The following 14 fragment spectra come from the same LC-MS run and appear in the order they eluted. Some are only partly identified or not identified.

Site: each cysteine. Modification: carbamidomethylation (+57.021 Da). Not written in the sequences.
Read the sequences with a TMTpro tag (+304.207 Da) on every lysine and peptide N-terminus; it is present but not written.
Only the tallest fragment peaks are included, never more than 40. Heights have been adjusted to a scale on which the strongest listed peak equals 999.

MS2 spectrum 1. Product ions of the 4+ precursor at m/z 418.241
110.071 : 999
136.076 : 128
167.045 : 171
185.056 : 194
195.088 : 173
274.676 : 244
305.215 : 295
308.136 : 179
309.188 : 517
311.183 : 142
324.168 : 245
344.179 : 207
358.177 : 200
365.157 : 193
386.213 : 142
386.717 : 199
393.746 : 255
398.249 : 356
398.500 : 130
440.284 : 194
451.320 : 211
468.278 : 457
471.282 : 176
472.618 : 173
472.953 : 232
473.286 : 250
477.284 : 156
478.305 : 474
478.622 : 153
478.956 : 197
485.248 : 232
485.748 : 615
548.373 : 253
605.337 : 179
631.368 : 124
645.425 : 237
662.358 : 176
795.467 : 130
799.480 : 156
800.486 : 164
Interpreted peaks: 451.320 y1 +K, 548.373 y2 +P, 645.425 y3 +P, 478.305 y6 2+ +PGR, 274.676 b2 2+ +SR, 358.177 b3 2+ +S[+79.9663], 309.188 b3-H3PO4 2+, 393.746 prec-H3PO4 4+, 311.183 int PGR, 305.215 cleaved tag
Rank 1: SRS[+79.9663]PGRPPK
Est. probability: 0.98
PTMs: phosphorylation on S3 | Species: Homo sapiens

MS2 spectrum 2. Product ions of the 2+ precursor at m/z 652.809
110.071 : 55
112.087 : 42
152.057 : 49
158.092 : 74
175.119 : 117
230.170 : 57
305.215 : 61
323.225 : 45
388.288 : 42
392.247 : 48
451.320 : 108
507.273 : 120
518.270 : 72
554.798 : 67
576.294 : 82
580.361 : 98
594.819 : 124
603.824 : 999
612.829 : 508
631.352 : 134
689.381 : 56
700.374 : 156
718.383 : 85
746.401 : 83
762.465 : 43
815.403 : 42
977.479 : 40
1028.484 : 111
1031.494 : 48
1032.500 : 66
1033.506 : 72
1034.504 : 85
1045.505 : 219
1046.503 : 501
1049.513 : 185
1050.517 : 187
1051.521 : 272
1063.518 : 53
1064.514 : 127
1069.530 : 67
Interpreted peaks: 175.119 y1 +R, 518.270 y5, 631.352 y6 +L, 392.247 b1 +S, 507.273 b2 +D, 158.092 y1-NH3, 700.374 y7-H3PO4, 815.403 y8-H3PO4, 576.294 b3-H3PO4, 689.381 b4-H3PO4, 746.401 b5-H3PO4, 603.824 prec-H3PO4 2+, 112.087 imm R-NH3, 305.215 cleaved tag
Rank 1: SDS[+79.9663]LGTQGR
Est. probability: 0.99
PTMs: phosphorylation on S3 | Species: Homo sapiens

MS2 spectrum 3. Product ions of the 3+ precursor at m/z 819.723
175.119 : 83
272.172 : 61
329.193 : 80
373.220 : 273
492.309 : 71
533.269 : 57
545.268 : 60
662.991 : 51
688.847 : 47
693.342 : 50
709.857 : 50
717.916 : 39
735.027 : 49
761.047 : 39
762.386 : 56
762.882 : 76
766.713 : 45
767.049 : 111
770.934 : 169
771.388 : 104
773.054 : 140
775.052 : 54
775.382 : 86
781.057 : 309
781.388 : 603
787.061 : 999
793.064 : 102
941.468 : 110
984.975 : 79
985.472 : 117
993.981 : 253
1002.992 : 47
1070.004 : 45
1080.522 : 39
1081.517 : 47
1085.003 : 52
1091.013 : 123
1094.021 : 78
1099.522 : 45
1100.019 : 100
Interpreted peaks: 175.119 y1 +R, 272.172 y2 +P, 373.220 y3 +T, 545.268 y5 +GD, 941.468 y9, 693.342 y14 2+, 771.388 y15 2+ +R, 762.386 y15-H2O 2+, 762.882 y15-NH3 2+, 709.857 b12-H3PO4 2+, 993.981 b18-H3PO4 2+, 787.061 prec-H3PO4 3+
Rank 1: S[+79.9663]GQGSDRGSGSRPGIEGDTPR
Est. probability: 0.50
Close rivals: SGQGS[+79.9663]DRGSGSRPGIEGDTPR (0.30)
Localization is not certain.
Species: Homo sapiens

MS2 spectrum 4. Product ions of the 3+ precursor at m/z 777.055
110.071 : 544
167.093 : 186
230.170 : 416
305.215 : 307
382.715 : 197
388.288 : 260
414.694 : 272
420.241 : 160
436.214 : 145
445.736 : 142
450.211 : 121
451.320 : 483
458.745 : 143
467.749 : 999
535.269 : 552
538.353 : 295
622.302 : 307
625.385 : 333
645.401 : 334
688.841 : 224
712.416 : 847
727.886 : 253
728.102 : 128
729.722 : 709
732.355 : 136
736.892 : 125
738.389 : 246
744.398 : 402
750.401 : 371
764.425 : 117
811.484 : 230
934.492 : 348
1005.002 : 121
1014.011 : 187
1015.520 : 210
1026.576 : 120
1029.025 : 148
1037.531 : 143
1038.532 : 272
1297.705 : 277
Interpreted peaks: 451.320 y1 +K, 538.353 y2 +S, 625.385 y3 +S, 712.416 y4 +S, 811.484 y5 +V, 1026.576 y8 +GSA, 1297.705 y11 +PSS, 764.425 b4, 382.715 b4 2+, 934.492 b6-H3PO4, 467.749 b6-H3PO4 2+, 744.398 prec-H3PO4 3+, 305.215 cleaved tag
Rank 1: TSRDTS[+79.9663]PSSGSAVSSSK
Est. probability: 0.90
Close rivals: TSRDT[+79.9663]SPSSGSAVSSSK (0.05)
Localization is not certain.
PTMs: phosphorylation on S6 | Species: Homo sapiens

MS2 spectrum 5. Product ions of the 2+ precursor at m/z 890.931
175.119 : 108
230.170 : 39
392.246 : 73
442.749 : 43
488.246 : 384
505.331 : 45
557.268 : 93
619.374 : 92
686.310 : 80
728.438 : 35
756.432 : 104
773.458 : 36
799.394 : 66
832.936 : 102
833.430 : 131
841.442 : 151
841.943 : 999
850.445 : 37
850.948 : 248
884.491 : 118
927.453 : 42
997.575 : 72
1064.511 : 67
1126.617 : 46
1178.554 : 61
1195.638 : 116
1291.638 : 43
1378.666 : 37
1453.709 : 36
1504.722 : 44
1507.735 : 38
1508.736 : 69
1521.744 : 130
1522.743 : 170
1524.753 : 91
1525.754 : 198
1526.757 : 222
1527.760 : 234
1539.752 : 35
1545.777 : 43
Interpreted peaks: 175.119 y1 +R, 488.246 y4 +PSE, 392.246 b1 +S, 505.331 b2 +I, 619.374 b3 +N, 756.432 b4 +H, 884.491 b5 +Q, 997.575 b6 +I, 1126.617 b7 +E, 557.268 y5-H3PO4, 686.310 y6-H3PO4, 799.394 y7-H3PO4, 927.453 y8-H3PO4, 1064.511 y9-H3PO4, 1178.554 y10-H3PO4, 1291.638 y11-H3PO4, 1195.638 b8-H3PO4, 728.438 a4, 841.943 prec-H3PO4 2+
Rank 1: SINHQIES[+79.9663]PSER
Est. probability: 0.99
PTMs: phosphorylation on S8 | Species: Homo sapiens

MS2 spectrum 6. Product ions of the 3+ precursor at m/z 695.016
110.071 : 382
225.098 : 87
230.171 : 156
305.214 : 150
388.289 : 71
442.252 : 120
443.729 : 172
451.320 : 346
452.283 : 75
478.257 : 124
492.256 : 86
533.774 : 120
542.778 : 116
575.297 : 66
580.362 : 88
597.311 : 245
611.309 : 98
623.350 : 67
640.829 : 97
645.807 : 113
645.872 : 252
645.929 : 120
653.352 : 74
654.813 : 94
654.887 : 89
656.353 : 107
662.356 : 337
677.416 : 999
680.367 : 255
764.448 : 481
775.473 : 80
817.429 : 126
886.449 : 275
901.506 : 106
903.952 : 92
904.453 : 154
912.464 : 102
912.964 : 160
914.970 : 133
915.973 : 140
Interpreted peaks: 451.320 y1 +K, 580.362 y2 +E, 677.416 y3 +P, 764.448 y4 +S, 901.506 y5 +H, 452.283 b1 +F, 623.350 b3 +NG, 680.367 b4 +G, 817.429 b5 +H, 442.252 y5-H2O 2+, 653.352 y9-H3PO4 2+, 886.449 b6-H3PO4, 443.729 b6-H3PO4 2+, 492.256 b7-H3PO4 2+, 542.778 b8-H3PO4 2+, 611.309 b9-H3PO4 2+, 662.356 prec-H3PO4 3+, 225.098 int HS, 110.071 imm H, 305.214 cleaved tag
Rank 1: FNGGHS[+79.9663]PTHSPEK
Est. probability: 0.98
PTMs: phosphorylation on S6 | Species: Homo sapiens

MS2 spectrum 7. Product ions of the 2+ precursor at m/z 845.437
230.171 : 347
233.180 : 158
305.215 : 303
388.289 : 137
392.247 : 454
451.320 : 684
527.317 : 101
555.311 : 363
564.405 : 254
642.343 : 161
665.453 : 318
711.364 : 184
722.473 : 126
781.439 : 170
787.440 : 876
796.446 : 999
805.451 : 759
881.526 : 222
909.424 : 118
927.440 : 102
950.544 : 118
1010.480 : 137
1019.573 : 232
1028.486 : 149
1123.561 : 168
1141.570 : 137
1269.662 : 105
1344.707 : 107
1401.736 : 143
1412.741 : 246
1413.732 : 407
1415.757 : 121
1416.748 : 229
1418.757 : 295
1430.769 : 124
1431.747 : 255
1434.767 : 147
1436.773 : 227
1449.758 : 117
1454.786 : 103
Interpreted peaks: 451.320 y1 +K, 564.405 y2 +L, 665.453 y3 +T, 881.526 y5 +SE, 392.247 b1 +S, 555.311 b2 +Y, 642.343 b3 +S, 950.544 y6-H3PO4, 711.364 b4-H3PO4, 927.440 b6-H3PO4, 1028.486 b7-H3PO4, 1141.570 b8-H3PO4, 527.317 a2, 796.446 prec-H3PO4 2+, 305.215 cleaved tag
Rank 1: SYSS[+79.9663]SETLK
Est. probability: 0.98
PTMs: phosphorylation on S4

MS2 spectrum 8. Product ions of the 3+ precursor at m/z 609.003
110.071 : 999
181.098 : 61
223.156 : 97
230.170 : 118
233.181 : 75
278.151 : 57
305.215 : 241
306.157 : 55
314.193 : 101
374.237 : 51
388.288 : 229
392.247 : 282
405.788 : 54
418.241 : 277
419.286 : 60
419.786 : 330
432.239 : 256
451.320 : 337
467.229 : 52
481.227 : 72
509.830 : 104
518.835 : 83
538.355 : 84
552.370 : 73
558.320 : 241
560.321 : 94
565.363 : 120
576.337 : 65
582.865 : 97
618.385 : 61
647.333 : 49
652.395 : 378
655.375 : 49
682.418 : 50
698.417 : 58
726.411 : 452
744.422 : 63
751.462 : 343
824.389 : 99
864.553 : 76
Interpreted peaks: 451.320 y1 +K, 565.363 y2 +N, 652.395 y3 +S, 751.462 y4 +V, 864.553 y5 +I, 392.247 b1 +S, 824.389 b5, 481.227 b6 2+ +H, 558.320 b3-H3PO4, 655.375 b4-H3PO4, 726.411 b5-H3PO4, 432.239 b6-H3PO4 2+, 576.337 prec-H3PO4 3+, 306.157 int PAH, 110.071 imm H, 305.215 cleaved tag
Rank 1: SPS[+79.9663]PAHIVSNK
Est. probability: 0.95
PTMs: phosphorylation on S3 | Species: Homo sapiens

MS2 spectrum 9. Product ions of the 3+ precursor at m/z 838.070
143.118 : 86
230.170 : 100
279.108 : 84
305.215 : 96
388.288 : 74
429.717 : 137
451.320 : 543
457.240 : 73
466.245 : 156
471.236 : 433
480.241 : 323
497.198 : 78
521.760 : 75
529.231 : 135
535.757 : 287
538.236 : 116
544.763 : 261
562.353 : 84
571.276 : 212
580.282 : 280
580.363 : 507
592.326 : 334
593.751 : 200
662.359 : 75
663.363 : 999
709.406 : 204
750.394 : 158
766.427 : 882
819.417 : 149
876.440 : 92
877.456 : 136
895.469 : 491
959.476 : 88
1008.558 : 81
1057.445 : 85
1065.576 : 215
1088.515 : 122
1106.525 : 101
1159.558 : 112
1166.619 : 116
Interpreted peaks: 451.320 y1 +K, 580.363 y2 +E, 709.406 y3 +E, 766.427 y4 +G, 895.469 y5 +E, 1008.558 y6 +L, 1065.576 y7 +G, 1166.619 y8 +T, 592.326 b3 +GTE, 663.363 b4 +A, 750.394 b5 +S, 562.353 y2-H2O, 877.456 y5-H2O, 819.417 b6-H3PO4, 876.440 b7-H3PO4, 1057.445 b8-H2O, 1106.525 b9-H3PO4, 305.215 cleaved tag
Rank 1: GTEASS[+79.9663]GTEAATGLEGEEK
Est. probability: 0.95
PTMs: phosphorylation on S6 | Species: Homo sapiens

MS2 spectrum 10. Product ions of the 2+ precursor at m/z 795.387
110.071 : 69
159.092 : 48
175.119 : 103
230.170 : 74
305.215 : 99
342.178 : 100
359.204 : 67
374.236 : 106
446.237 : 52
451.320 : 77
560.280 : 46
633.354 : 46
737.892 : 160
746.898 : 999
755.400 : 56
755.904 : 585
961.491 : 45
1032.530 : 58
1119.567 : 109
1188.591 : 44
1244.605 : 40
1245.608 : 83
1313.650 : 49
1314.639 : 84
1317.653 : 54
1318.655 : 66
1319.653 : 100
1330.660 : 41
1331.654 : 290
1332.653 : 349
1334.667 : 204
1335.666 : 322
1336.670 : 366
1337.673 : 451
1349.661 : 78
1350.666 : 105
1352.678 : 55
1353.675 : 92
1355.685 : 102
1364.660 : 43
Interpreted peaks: 175.119 y1 +R, 359.204 y3 +PS, 446.237 y4 +S, 560.280 y5 +N, 342.178 y3-NH3, 633.354 b4-H3PO4, 1317.653 b10-H3PO4, 159.092 imm W, 305.215 cleaved tag, 1318.655 b10-H3PO4 isotope, 1319.653 b10-H3PO4 2nd isotope
Rank 1: S[+79.9663]SATLWNSPSR
Est. probability: 0.75
Close rivals: SS[+79.9663]ATLWNSPSR (0.10); SSAT[+79.9663]LWNSPSR (0.05)
Localization is not certain.
Species: Homo sapiens

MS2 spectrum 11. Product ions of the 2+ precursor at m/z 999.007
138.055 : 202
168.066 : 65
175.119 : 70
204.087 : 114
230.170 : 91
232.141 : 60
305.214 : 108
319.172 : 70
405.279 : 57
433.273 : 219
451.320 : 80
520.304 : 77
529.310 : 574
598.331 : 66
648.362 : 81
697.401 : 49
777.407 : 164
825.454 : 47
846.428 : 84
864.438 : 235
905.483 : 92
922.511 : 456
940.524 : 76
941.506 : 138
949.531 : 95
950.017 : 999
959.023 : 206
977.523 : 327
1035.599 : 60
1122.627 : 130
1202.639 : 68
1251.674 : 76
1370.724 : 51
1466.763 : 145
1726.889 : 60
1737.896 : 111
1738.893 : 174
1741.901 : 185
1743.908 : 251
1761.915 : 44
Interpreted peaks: 175.119 y1 +R, 232.141 y2 +G, 319.172 y3 +S, 529.310 y5 +PL, 433.273 b1 +Q, 520.304 b2 +S, 648.362 b3 +Q, 777.407 b4 +E, 864.438 b5 +S, 977.523 b6 +L, 1202.639 b9 +PGA, 598.331 y6-H3PO4, 697.401 y7-H3PO4, 825.454 y9-H3PO4, 922.511 y10-H3PO4, 1035.599 y11-H3PO4, 1122.627 y12-H3PO4, 1251.674 y13-H3PO4, 1466.763 y15-H3PO4, 846.428 b5-H2O, 1370.724 b11-H3PO4, 405.279 a1, 949.531 a6, 950.017 prec-H3PO4 2+, 305.214 cleaved tag
Rank 1: QSQESLPGAVS[+79.9663]PLSGR
Est. probability: 0.99
PTMs: phosphorylation on S11 | Species: Homo sapiens

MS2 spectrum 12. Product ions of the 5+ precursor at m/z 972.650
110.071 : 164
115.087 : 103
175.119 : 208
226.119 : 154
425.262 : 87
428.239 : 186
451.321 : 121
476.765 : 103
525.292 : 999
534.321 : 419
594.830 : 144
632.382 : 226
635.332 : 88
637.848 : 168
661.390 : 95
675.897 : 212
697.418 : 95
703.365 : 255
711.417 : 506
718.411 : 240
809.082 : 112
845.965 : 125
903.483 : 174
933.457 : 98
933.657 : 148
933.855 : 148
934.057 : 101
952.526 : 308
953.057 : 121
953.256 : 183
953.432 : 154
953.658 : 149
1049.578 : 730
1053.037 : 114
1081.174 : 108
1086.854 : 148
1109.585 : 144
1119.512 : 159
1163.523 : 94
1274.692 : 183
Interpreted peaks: 175.119 y1 +R, 425.262 y3 +LH, 661.390 y5 +HV, 718.411 y6 +G, 428.239 y7 2+ +H, 952.526 y8 +P, 476.765 y8 2+, 1049.578 y9 +P, 525.292 y9 2+, 1274.692 y11 +PQ, 637.848 y11 2+, 703.365 y12 2+ +M, 635.332 b4, 534.321 b5 2+ +K, 632.382 b7 2+ +PV, 675.897 b8 2+ +S, 711.417 b9 2+ +A, 845.965 b12 2+ +PGD, 903.483 b13 2+ +D, 1053.037 b16-H3PO4 2+, 1109.585 b17-H3PO4 2+, 953.057 prec-H3PO4 5+, 226.119 int PQ, 110.071 imm H, 953.256 prec-H3PO4 5+ isotope
Rank 1: GSGEKPVSAPGDDTES[+79.9663]LHS[+79.9663]QGEEEFDMPQPPHGHVLHR
Est. probability: 0.60
Close rivals: GSGEKPVSAPGDDT[+79.9663]ESLHS[+79.9663]QGEEEFDMPQPPHGHVLHR (0.25)
Localization is not certain.
Species: Homo sapiens

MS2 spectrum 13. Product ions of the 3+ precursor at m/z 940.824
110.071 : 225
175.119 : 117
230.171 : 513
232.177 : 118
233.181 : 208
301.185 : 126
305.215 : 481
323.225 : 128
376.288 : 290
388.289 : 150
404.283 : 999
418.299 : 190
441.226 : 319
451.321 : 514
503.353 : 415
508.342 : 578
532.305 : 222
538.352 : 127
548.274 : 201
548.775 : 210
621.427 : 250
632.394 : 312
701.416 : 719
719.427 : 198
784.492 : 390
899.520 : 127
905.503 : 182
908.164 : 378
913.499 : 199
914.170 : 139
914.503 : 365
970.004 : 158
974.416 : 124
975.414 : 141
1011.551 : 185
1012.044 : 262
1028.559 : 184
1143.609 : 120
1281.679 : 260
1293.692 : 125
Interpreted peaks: 451.321 y1 +K, 508.342 y2 +G, 621.427 y3 +L, 784.492 y4 +Y, 899.520 y5 +D, 1028.559 y6 +E, 905.503 y10 2+, 404.283 b1 +V, 503.353 b2 +V, 632.394 b3 +E, 701.416 b4-H3PO4, 913.499 b6-H3PO4, 970.004 b12-H3PO4 2+, 376.288 a1, 908.164 prec-H3PO4 3+, 305.215 cleaved tag
Rank 1: VVES[+79.9663]PDFSKDEDYLGK
Est. probability: 0.99
PTMs: phosphorylation on S4 | Species: Homo sapiens

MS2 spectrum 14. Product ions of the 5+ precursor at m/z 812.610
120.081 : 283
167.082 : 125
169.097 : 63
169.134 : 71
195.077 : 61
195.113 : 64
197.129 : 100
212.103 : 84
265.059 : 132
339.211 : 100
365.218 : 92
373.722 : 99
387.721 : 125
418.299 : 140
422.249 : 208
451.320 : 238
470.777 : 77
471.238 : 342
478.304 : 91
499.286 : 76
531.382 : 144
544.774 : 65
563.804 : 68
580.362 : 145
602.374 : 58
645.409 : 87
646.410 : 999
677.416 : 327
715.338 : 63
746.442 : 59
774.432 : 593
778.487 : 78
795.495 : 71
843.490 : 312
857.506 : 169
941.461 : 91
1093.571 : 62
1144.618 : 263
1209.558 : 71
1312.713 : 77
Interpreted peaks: 451.320 y1 +K, 580.362 y2 +E, 677.416 y3 +P, 339.211 y3 2+, 941.461 y5 +PS[+79.9663], 471.238 y5 2+, 544.774 y6 2+ +F, 418.299 b1 +I, 531.382 b2 +L, 646.410 b3 +D, 857.506 b5 +PN, 1144.618 b8 +TGE, 1312.713 b10 +PA, 746.442 y4-H3PO4, 373.722 y4-H3PO4 2+, 843.490 y5-H3PO4, 422.249 y5-H3PO4 2+, 169.097 int PA, 169.134 int PV-CO, 195.113 int PP, 197.129 int PV, 212.103 int PN, 265.059 int S[+79.9663]P, 365.218 int PAPV, 478.304 int PAPVL, 120.081 imm F
Rank 1: ILDPNTGEPAPVLSS[+79.9663]PPPADVSTFLAFPS[+79.9663]PEK
Est. probability: 0.55
Close rivals: ILDPNTGEPAPVLSSPPPADVS[+79.9663]TFLAFPS[+79.9663]PEK (0.15); ILDPNTGEPAPVLS[+79.9663]SPPPADVSTFLAFPS[+79.9663]PEK (0.15); ILDPNTGEPAPVLSSPPPADVST[+79.9663]FLAFPS[+79.9663]PEK (0.05)
Localization is not certain.
Species: Homo sapiens

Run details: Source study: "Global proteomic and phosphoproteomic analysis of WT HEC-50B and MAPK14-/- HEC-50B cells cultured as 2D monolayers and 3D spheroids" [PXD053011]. Organism: Homo sapiens. Proteolysis was carried out with trypsin. Fragment spectra were generated by HCD and measured on Orbitrap Exploris 480.